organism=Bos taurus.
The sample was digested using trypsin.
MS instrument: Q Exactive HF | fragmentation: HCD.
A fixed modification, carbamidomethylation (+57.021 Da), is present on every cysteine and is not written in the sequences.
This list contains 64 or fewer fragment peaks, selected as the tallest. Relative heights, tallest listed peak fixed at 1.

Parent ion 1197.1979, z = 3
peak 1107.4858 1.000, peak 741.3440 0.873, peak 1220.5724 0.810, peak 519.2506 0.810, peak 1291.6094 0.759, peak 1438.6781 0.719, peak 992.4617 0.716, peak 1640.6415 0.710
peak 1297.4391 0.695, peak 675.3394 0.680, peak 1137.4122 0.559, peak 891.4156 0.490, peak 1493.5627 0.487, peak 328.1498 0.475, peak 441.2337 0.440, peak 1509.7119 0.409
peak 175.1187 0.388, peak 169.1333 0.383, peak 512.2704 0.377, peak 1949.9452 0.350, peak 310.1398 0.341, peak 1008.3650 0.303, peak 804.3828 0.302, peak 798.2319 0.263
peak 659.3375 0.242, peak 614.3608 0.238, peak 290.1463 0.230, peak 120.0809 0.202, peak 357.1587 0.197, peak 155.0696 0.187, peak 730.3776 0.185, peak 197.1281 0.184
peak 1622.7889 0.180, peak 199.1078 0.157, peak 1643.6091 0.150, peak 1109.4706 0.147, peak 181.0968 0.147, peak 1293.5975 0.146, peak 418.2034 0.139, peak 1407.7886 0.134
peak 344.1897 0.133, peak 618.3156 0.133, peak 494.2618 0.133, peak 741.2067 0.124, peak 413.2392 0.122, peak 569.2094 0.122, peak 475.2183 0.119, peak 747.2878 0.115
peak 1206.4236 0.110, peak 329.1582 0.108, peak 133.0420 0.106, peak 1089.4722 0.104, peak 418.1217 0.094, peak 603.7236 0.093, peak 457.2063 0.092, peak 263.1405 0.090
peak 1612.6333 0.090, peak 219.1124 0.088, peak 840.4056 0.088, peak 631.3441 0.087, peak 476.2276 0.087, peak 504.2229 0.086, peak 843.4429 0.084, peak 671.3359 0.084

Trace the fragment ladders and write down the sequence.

Neutral precursor mass: 3588.572 Da, from m/z 1197.1979 at charge 3+.

y ions, from the C-terminus, starting at water plus a proton (19.018):
y1 175.1187: +156.1009 = R
y2 290.1463: +115.0276 = D
y3 418.2034: +128.0571 = Q
y4 519.2506: +101.0472 = T
y5 618.3156: +99.0650 = V
y6 675.3394: +57.0238 = G
y7 804.3828: +129.0434 = E
y8 891.4156: +87.0328 = S
y9 992.4617: +101.0461 = T
y10 1107.4858: +115.0241 = D
y11 1220.5724: +113.0866 = L/I
y12 1291.6094: +71.0370 = A
y13 1438.6781: +147.0687 = F
y14 1509.7119: +71.0338 = A
y15 1622.7889: +113.0770 = L/I
y ion 1949.9452: +327.1563 = a stretch that the mass alone does not identify
Beyond the last y ion, up to the whole peptide (MH+): 1639.63 = a stretch that the mass alone does not identify

b series, reading in from the N-terminus, initial value a proton (1.007):
b ion 418.1217: +417.1144 = a stretch that the mass alone does not identify
b ion 741.2067: +323.0850 = perhaps C(+57.02) + Y (order unknown)
b ion 798.2319: +57.0252 = G
b ion 1008.3650: +210.1331 = perhaps L/I + P (order unknown)
b ion 1137.4122: +129.0472 = E
b ion 1297.4391: +160.0269 = C(+57.02)
b ion 1493.5627: +196.1236 = perhaps P + V (order unknown)
b ion 1640.6415: +147.0788 = F

Reading, N- to C-terminus: <417.1144><323.0850>G<210.1331>EC<196.1236>F<327.1563>LAFALDTSEGVTQDR (unresolved stretches are given as masses). L stands for leucine or isoleucine, which have the same mass.

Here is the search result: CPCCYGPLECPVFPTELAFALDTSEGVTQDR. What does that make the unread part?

C[+57.0215]PC[+57.0215] accounts for the 417.1144 gap (calc. 417.114).
C[+57.0215]Y accounts for the 323.0850 gap (calc. 323.094).
PL accounts for the 210.1331 gap (calc. 210.137).
PV accounts for the 196.1236 gap (calc. 196.121).
PTE accounts for the 327.1563 gap (calc. 327.143).
Whole peptide: calculated 3588.567 Da, measured 3588.572.

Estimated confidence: 98%
Ions assigned: 120.0809 -> imm F, 133.0420 -> a1, 169.1333 -> int(PV-CO), 175.1187 -> y1, 181.0968 -> int(PT-H2O), 197.1281 -> int(PV), 199.1078 -> int(PT), 219.1124 -> int(AF), 290.1463 -> y2, 310.1398 -> int(PTE-H2O), 328.1498 -> int(PTE), 357.1587 -> int(CPV), 418.1217 -> b3, 418.2034 -> y3, 441.2337 -> int(PTEL), 475.2183 -> int(FPTE), 504.2229 -> int(CPVF), 512.2704 -> int(PTELA), 519.2506 -> y4, 618.3156 -> y5, 659.3375 -> int(PTELAF), 671.3359 -> int(PVFPTE), 675.3394 -> y6, 741.2067 -> b5, 798.2319 -> b6, 804.3828 -> y7, 891.4156 -> y8, 992.4617 -> y9, 1008.3650 -> b8, 1089.4722 -> y10-H2O, 1107.4858 -> y10, 1137.4122 -> b9, 1220.5724 -> y11, 1291.6094 -> y12, 1297.4391 -> b10, 1438.6781 -> y13, 1493.5627 -> b12, 1509.7119 -> y14, 1612.6333 -> a13, 1622.7889 -> y15, 1640.6415 -> b13, 1949.9452 -> y18